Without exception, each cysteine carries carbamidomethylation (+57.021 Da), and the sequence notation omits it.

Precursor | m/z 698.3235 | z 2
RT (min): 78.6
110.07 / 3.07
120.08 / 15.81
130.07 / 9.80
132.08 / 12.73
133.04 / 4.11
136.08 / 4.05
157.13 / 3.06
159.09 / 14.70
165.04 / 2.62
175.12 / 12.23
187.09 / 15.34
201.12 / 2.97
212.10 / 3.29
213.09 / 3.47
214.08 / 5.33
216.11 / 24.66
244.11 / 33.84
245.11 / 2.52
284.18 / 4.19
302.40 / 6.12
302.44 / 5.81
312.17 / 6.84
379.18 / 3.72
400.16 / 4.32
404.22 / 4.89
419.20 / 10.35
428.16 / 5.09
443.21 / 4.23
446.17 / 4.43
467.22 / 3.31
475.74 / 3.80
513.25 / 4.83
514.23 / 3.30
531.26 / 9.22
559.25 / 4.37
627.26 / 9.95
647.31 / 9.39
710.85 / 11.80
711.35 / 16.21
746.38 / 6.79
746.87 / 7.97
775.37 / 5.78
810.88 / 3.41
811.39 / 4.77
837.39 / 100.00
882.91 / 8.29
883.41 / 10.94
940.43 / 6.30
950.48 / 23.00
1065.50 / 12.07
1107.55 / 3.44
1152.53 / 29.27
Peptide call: GWSDLPICYER
Conf.: firm
Modified residues: only the fixed ones
Mass error: +2.5 ppm
Share of listed intensity explained: 58%
Bond coverage: 7 of 10
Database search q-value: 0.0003
Protein match: Complement factor H (CFH, P08603)
Precursor neutral mass: 1394.632 Da
Specificity: one end was not made by the enzyme
Stretches of unproven order: G1-W2, P6-I7, Y9-E10
Peak annotations: 175.12: y1; 467.22: y3; 627.26: y4; 837.39: y6; 419.20: y6 2+; 950.48: y7; 475.74: y7 2+; 1065.50: y8; 1152.53: y9; 244.11: b2; 446.17: b4; 559.25: b5; 428.16: b4-H2O; 216.11: a2; 531.26: a5; 133.04: Imm-C(cam); 136.08: Imm-Y; 159.09: Imm-W

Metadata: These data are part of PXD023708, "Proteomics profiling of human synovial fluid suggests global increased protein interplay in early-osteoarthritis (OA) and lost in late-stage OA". The sample originates from Homo sapiens. The sample: material: synovial fluid; clinical group: knee osteoarthritis. Proteins were subjected to digestion with trypsin. Fragmentation by HCD; spectra measured on Q Exactive HF-X.